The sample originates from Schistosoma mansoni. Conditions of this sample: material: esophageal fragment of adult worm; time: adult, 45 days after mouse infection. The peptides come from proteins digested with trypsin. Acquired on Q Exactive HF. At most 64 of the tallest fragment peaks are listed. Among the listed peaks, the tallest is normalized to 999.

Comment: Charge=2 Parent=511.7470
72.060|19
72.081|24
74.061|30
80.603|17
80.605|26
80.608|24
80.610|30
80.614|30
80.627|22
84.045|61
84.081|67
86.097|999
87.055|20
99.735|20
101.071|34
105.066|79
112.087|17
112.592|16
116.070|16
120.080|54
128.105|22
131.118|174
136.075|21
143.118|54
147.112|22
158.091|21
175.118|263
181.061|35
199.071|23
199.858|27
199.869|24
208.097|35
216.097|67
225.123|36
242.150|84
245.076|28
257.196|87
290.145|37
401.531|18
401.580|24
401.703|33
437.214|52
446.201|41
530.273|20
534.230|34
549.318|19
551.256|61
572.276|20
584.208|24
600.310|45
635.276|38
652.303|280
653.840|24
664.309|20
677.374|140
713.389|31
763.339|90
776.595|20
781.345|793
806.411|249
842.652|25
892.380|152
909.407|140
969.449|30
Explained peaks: 175.118 = y1; 290.145 = y2; 437.214 = y3; 551.256 = y4; 652.303 = y5; 781.345 = y6; 909.407 = y7; 242.150 = b2; 158.091 = y1-NH3; 534.230 = y4-NH3; 635.276 = y5-NH3; 763.339 = y6-H2O; 892.380 = y7-NH3; 446.201 = y7-H2O 2+; 225.123 = b2-NH3; 216.097 = TN internal; 74.061 = imm T; 84.045 = imm E-H2O; 86.097 = imm L/I; 87.055 = imm N; 101.071 = imm Q; 112.087 = imm R-NH3; 120.080 = imm F
Best match: IQETNFDR
Reliability: 99%
Also possible: -
Calculated monoisotopic mass: 1021.4829 Da
Error: -3.3 ppm
Cleavages seen: 7 of 7
Observed mass: 1021.479 Da
Stretches of unproven order: none